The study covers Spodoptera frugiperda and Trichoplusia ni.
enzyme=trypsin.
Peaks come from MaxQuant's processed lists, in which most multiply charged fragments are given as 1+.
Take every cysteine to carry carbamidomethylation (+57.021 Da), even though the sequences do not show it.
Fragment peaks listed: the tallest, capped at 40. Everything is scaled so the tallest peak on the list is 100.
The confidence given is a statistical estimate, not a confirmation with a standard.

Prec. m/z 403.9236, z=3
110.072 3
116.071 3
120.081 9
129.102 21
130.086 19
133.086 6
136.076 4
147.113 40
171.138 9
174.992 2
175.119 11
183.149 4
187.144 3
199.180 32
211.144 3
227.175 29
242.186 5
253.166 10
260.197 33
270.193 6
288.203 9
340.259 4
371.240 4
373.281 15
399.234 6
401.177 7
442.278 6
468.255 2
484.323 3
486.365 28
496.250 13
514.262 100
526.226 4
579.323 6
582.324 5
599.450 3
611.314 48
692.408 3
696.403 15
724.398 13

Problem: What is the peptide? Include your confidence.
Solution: IREDPLLLIK 0.99

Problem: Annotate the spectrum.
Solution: 147.11: y1 | 260.20: y2 | 373.28: y3 | 187.14: y3^2+ | 486.37: y4 | 599.45: y5 | 270.19: b2 | 399.23: b3 | 514.26: b4 | 611.31: b5 | 724.40: b6 | 129.10: y1-18 | 130.09: y1-17 | 242.19: y2-18 | 253.17: b2-17 | 496.25: b4-18 | 371.24: a3 | 696.40: a6 | 183.15: internal-PL-28 | 199.18: internal-LL-28 | 211.14: internal-PL | 227.18: internal-LL | 340.26: internal-LLL | 401.18: internal-RED

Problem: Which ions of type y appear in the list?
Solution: y1, y2, y3, y4 and y5.

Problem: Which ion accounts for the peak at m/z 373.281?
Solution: m/z 373.281 is assigned as y3, that is, the last 3 residues (LIK), charge 1+.

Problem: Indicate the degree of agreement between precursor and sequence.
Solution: Calculated m/z 403.9237 implies an error of -0.2 ppm.

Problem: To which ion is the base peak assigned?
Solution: The m/z 514.262 peak is b4, meaning the first 4 residues (IRED), charge 1+.